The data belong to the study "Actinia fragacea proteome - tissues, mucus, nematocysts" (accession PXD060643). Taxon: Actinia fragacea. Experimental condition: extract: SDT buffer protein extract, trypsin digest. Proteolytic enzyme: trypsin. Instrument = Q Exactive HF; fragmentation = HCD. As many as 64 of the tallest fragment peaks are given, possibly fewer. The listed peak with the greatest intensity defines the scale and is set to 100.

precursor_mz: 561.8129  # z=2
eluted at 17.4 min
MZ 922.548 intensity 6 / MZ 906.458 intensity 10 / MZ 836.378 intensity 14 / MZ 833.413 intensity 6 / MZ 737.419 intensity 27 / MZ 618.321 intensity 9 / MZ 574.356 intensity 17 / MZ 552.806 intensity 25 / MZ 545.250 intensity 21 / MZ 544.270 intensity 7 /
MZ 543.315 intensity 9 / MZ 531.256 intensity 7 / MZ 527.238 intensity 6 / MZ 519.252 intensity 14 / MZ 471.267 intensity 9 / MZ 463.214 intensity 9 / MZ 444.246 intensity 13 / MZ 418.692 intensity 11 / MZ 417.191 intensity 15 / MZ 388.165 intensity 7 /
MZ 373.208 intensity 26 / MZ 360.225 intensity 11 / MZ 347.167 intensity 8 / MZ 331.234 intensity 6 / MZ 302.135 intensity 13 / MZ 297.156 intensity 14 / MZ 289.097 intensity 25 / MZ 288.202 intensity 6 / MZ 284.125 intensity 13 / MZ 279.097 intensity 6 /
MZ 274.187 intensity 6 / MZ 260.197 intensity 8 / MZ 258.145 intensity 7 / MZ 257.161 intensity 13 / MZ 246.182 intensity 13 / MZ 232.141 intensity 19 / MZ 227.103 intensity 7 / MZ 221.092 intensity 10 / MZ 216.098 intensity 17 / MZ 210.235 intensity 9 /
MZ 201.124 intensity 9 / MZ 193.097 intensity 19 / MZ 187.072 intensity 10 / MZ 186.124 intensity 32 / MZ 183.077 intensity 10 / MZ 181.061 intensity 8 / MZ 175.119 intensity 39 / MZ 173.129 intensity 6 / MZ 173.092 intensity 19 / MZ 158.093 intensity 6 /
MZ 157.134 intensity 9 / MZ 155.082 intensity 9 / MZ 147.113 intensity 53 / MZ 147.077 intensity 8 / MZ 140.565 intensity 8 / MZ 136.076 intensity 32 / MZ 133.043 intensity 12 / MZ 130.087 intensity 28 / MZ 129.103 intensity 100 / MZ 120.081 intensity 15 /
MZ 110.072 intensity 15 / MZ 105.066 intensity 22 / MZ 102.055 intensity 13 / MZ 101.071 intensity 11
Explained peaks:
  102.055 a1
  129.103 y1-H2O
  130.087 y1-NH3
  136.076 Imm-Y
  147.113 y1
  173.092 a2
  183.077 b2-H2O
  246.182 y2
  257.161 int(AGK)
  360.225 y3
  531.256 b5-H2O
  552.806 precursor-H2O^2
  574.356 y5
  737.419 y6
Putative IDs:
- EAGKYTINVK: confident, 99%
Chemical formula: C50H83N13O16; Cleavages seen: 5 of 9; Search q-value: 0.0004; From protein: Filamin-A-like (LOC116305872, A0A6P8IWE9); Location: 2398-2407; Residues whose order the peaks leave open: E1-K4, T6-I7